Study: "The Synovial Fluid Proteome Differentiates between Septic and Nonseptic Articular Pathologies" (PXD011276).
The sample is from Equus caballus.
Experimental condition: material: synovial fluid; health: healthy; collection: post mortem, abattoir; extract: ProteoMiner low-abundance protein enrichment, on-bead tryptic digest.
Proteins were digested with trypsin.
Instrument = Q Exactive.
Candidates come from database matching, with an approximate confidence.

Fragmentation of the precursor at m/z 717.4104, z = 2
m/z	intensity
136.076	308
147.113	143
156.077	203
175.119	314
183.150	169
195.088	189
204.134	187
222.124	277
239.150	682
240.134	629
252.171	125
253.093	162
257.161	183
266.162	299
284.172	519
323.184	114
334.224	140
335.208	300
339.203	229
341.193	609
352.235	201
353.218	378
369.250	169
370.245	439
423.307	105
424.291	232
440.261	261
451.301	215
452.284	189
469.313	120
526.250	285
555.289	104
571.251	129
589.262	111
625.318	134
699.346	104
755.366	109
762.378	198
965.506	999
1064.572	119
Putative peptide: QKLVPLAEDVHGK - 99%
Modifications: none; Monoisotopic mass: 1432.8038 Da; Explained intensity: 61%; Protein match: Apolipoprotein A-IV (APOA4, F6RZ27); Protein positions: 268-280; Protein's organism: Equus caballus; Residues whose order the peaks leave open: Q1-K2, P5-L6, A7-E8
Assignments: y1 = 147.113; y2 = 204.134; y3 = 341.193; y4 = 440.261; y5 = 555.289; y7 = 755.366; y9 = 965.506; y10 = 1064.572; b2 = 257.161; b3 = 370.245; b4 = 469.313; y3-H2O = 323.184; b2-H2O = 239.150; b2-NH3 = 240.134; b3-H2O = 352.235; b3-NH3 = 353.218; b4-H2O = 451.301; b4-NH3 = 452.284; internal HG = 195.088; internal PLAED = 526.250; internal PLAEDV = 625.318